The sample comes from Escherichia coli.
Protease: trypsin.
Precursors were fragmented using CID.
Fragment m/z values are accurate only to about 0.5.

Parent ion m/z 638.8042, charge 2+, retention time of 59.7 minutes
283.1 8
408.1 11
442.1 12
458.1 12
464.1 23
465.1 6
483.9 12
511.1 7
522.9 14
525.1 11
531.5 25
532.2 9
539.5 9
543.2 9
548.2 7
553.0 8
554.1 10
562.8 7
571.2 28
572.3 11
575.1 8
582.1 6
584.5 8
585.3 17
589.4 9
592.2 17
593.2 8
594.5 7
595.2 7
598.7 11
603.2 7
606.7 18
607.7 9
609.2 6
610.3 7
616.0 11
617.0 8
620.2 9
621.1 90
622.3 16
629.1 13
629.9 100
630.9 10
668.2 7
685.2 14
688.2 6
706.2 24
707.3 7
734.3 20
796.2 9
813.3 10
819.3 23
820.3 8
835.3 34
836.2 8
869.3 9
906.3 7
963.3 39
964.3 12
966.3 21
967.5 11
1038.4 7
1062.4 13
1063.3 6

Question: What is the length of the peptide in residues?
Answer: Length: 10 residues.

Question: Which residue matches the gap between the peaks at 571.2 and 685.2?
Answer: The residue mass of asparagine (N) is 114.0, which matches the gap of 114.0.

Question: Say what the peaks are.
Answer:
464.1,y4
592.2,y5 +K
706.2,y6 +N
819.3,y7 +L
966.3,y8 +M(ox)
483.9,y8²⁺
458.1,b3 +YFM(ox)
571.2,b4 +L
685.2,b5 +N
813.3,b6 +K
1038.4,b8 +PQ
688.2,y6-H2O
553.0,b4-H2O
668.2,b5-NH3
796.2,b6-NH3
283.1,a2
543.2,a4
629.9,p-H2O²⁺
465.1,y4 13C
572.3,b4 13C
593.2,y5 13C
707.3,y6 13C
820.3,y7 13C
967.5,y8 13C

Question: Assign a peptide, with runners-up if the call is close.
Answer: YFM(ox)LNKPQGY
ID confidence: secure, 99%
Alternatives: n/a